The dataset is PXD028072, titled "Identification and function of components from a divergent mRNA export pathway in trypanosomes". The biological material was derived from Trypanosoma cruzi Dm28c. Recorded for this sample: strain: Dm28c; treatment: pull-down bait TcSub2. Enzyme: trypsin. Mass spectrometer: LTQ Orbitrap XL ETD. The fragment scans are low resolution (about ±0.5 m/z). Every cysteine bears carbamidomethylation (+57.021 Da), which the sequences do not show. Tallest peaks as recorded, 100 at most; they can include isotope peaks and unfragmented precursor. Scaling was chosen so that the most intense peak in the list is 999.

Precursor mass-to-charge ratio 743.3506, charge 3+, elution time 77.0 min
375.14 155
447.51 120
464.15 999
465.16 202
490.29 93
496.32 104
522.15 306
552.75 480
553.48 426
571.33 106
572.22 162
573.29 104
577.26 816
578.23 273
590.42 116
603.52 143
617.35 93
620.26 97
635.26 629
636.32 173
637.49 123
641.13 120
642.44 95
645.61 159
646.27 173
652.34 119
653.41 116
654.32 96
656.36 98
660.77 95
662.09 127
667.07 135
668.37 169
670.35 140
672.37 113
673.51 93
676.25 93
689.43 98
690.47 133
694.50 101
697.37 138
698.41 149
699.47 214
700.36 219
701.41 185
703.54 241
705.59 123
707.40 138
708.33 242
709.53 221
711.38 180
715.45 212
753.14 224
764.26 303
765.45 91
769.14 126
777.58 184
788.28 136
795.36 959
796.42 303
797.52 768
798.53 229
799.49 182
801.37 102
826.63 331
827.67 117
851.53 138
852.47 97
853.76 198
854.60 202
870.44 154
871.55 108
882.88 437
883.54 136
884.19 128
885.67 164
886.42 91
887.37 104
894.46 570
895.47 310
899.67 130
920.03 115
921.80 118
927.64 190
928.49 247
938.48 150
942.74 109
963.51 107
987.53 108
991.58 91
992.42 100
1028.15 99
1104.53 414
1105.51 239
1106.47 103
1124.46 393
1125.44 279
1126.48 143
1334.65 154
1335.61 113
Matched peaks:
- y3 +CER, 464.15
- y4 +L, 577.26
- y6 +AF, 795.36
- y7 +V, 894.46
- y9 +PI, 1104.53
- y9²⁺, 552.75
- y10²⁺ +E, 617.35
- y12²⁺ +SG, 689.43
- y14²⁺ +ES, 797.52
- y16²⁺ +FI, 927.64
- y17²⁺ +Q, 991.58
- b3 +DMQ, 375.14
- b4 +F, 522.15
- b5 +I, 635.26
- b6 +E, 764.26
- b10, 1124.46
- b12 +PI, 1334.65
- b15²⁺ +VAF, 826.63
- b16²⁺ +L, 882.88
- y3+i, 465.16
- y4+i, 578.23
- b5+i, 636.32
- b6+i, 765.45
- y6+i, 796.42
- y7+i, 895.47
- y9+i, 1105.51
- b10+i, 1125.44
- b12+i, 1335.61
Putative peptide: DMQFIESSGEPIVAFLCER
Confidence: 99%
Modifications: only the fixed ones; Calculated mass: 2227.0289 Da; Precursor error: +0.5 ppm; Backbone bonds with an ion: 12 of 18; Taxon: Trypanosoma cruzi; Neutral mass: 2227.030 Da; Residues whose order the peaks leave open: D1-M2, S8-G9, P11-I12, A14-F15, C17-R19